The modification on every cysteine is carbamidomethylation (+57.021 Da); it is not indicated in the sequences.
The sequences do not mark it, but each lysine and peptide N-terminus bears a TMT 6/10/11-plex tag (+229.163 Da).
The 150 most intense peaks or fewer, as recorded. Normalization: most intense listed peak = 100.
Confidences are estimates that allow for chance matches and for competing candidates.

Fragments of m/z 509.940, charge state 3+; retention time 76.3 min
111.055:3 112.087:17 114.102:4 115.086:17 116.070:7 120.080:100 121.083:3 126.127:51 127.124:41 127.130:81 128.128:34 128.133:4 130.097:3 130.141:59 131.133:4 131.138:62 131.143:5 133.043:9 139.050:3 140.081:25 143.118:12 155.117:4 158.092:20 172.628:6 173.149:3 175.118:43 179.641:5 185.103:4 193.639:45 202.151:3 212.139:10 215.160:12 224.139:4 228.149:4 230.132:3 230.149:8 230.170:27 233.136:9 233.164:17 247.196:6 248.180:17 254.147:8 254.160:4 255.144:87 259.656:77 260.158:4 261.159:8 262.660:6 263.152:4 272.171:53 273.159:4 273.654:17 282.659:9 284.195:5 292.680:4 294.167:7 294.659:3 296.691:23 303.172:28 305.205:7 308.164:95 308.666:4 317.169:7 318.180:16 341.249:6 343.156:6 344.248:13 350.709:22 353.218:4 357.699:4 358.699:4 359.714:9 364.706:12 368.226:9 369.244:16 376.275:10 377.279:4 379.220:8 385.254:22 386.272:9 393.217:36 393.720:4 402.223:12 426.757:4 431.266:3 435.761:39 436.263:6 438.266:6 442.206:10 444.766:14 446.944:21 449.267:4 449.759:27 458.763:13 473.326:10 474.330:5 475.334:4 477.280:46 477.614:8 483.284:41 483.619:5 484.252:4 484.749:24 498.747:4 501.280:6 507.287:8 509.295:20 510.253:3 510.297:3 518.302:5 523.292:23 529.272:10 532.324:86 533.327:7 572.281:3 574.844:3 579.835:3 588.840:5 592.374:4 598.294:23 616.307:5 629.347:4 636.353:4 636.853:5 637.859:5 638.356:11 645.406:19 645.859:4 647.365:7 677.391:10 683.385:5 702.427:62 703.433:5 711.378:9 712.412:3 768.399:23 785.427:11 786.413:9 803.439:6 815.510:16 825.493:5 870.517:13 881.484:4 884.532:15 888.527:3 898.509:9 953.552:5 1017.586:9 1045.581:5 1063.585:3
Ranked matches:
1. RCS[Phospho]LGIFLPR, 99%
Formula: C62[13C]4H112N18[15N]O18PS
Explained intensity: 60%
Backbone bonds with an ion: 9 of 9
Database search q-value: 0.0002
From protein: Outer kinetochore KNL1 complex subunit KNL1 (KNL1, Q8NG31)
Position in protein: 1673-1682
Species: Homo sapiens
Neutral mass: 1526.798 Da
Explained peaks: y1 = 175.118; y2 = 272.171; y3 = 385.254; y4 = 532.324; y5 = 645.406; y6 = 702.427; y7 = 815.510; b1 = 386.272; b1^2 = 193.639; b2^2 = 273.654; b5^2 = 442.206; b6^2 = 498.747; b7^2 = 572.281; y1-NH3 = 158.092; y2-H2O = 254.160; y2-NH3 = 255.144; y3-NH3 = 368.226; y8-H3PO4 = 884.532; b2-NH3 = 529.272; b3-H3PO4^2 = 308.164; b4-H3PO4^2 = 364.706; b5-H3PO4 = 785.427; b5-H3PO4^2 = 393.217; b6-H3PO4 = 898.509; b6-H3PO4^2 = 449.759; b7-H3PO4 = 1045.581; b7-H3PO4^2 = 523.292; b8-H3PO4^2 = 579.835; a2 = 518.302; prec-H3PO4^3 = 477.280; internal-IF-CO = 233.164; internal-IF = 261.159; internal-LGI = 284.195; internal-GIF = 318.180; internal-LGIF = 431.266; immonium R-NH3 = 112.087; immonium F = 120.080; immonium C(cam) = 133.043; intact tag = 230.170; reporter = 126.127; reporter = 127.124; reporter = 127.130; reporter = 128.128; reporter = 128.133; reporter = 130.141; reporter = 131.133; reporter = 131.138; reporter = 131.143; immonium F+i = 121.083; b3-H3PO4^2+i = 308.666; b5-H3PO4^2+i = 393.720; prec-H3PO4^3+i = 477.614; y4+i = 533.327; y6+i = 703.433

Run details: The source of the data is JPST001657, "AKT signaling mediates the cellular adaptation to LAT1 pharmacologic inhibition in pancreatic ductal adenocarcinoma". Sample origin: Homo sapiens. The protein sample was treated with trypsin for digestion. Data were collected on Q Exactive.